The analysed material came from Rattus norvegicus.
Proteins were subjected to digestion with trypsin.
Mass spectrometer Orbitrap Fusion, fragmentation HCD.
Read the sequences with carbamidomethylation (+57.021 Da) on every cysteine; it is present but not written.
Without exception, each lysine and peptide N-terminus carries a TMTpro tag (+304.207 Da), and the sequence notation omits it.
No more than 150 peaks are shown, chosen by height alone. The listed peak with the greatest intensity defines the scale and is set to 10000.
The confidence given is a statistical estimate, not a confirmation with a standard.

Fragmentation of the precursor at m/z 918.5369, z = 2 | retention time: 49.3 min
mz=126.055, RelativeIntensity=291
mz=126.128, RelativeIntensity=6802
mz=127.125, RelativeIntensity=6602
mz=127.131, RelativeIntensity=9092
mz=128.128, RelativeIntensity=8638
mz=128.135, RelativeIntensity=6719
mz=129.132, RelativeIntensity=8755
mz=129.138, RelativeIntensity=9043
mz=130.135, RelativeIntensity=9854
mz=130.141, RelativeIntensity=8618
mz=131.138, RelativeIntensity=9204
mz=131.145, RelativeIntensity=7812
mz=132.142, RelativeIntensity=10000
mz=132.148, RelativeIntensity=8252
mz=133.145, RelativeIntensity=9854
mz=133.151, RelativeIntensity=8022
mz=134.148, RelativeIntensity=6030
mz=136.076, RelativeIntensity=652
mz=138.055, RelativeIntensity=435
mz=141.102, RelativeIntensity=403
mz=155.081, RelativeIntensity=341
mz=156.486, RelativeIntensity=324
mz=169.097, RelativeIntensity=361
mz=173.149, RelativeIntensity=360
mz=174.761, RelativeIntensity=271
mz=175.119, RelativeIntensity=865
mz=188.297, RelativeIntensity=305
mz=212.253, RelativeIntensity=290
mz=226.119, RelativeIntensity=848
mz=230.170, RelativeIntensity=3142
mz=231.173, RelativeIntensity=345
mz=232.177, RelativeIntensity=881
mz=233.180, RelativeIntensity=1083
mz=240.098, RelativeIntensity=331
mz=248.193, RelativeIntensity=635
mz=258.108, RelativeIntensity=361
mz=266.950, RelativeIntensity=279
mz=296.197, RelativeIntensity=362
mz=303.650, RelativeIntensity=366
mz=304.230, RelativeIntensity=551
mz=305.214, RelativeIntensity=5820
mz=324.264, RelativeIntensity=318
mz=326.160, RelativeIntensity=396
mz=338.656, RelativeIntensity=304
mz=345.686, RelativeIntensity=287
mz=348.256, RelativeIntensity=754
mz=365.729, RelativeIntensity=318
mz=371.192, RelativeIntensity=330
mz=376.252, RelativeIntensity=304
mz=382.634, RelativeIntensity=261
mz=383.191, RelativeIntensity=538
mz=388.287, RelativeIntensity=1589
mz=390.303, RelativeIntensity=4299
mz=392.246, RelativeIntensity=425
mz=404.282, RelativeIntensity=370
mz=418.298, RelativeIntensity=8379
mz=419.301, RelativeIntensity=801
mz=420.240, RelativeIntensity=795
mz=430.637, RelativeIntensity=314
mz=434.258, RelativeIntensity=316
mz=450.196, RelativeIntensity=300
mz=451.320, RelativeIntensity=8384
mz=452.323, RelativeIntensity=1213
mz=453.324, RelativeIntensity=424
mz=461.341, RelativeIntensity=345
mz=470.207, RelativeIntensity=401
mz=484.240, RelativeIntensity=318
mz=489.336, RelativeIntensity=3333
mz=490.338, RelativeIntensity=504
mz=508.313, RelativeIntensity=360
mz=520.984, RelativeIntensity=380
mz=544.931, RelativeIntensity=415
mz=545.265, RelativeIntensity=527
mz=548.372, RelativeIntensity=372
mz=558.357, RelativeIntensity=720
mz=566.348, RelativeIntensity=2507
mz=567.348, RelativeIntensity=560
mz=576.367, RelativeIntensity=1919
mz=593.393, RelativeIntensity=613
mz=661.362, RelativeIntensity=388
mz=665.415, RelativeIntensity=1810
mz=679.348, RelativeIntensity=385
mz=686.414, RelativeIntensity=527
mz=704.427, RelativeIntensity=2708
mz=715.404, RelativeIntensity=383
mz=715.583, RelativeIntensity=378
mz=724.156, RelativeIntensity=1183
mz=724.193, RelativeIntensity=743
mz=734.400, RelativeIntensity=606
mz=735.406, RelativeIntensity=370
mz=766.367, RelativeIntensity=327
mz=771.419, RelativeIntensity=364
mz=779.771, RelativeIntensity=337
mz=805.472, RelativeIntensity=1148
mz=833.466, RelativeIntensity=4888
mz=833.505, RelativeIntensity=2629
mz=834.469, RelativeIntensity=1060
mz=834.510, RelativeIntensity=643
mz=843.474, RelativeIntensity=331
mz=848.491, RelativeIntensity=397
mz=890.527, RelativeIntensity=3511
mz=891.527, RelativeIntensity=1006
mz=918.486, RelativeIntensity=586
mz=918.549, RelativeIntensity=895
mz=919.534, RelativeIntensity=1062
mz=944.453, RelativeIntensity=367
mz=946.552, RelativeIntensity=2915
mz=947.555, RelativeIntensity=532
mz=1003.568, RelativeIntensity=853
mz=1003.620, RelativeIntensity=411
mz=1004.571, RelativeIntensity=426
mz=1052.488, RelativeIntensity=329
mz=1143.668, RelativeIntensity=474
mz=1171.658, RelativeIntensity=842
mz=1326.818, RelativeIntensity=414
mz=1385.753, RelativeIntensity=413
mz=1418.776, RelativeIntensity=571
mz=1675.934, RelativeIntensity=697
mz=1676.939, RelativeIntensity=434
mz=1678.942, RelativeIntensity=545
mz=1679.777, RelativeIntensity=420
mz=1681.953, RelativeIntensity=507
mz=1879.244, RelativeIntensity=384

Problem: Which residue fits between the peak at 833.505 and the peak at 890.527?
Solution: With a residue mass of 57.021, glycine (G) matches the gap of 57.022.

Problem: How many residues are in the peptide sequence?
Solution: 12 residues in total.

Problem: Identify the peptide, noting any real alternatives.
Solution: IASQELGPAVDK, near certain

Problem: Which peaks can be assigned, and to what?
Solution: reporter ion at 132.142, reporter ion at 130.135, reporter ion at 133.145, reporter ion at 131.138, reporter ion at 127.131, reporter ion at 129.138, reporter ion at 129.132, reporter ion at 128.128, reporter ion at 130.141, y1 at 451.320, b1 at 418.298, reporter ion at 132.148, reporter ion at 133.151, reporter ion at 131.145, reporter ion at 126.128, reporter ion at 128.135, reporter ion at 127.125, reporter ion at 134.148, intact tag at 305.214, b5 at 833.466, a1 at 390.303, y6 at 890.527, b2 at 489.336, b6 at 946.552, b4 at 704.427, y5 at 833.505, y2 at 566.348, b3 at 576.367, y3 at 665.415, y1 isotope at 452.323, a5 at 805.472, b5 isotope at 834.469, y6 isotope at 891.527, b7 at 1003.568, int GPA at 226.119, b9 at 1171.658, b1 isotope at 419.301, b3-H2O at 558.357, y5 isotope at 834.510, y11 at 1418.776, y2 isotope at 567.348, int PAVD at 383.191, b6 isotope at 947.555, b4-H2O at 686.414, b2 isotope at 490.338, a9 at 1143.668, b7 isotope at 1004.571, y1 2nd isotope at 453.324, b11 at 1385.753, int PA-CO at 141.102, a3 at 548.372, int PA at 169.097, int QE at 258.108, a2 at 461.341, int GP at 155.081, int QE-H2O at 240.098, int QEL at 371.192

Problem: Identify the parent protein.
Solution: Bicaudal D homolog 2 (Drosophila) (Bicd2, Q496Z1), residues 652 to 663.

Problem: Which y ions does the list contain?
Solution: y1, y2, y3, y5, y6 and y11.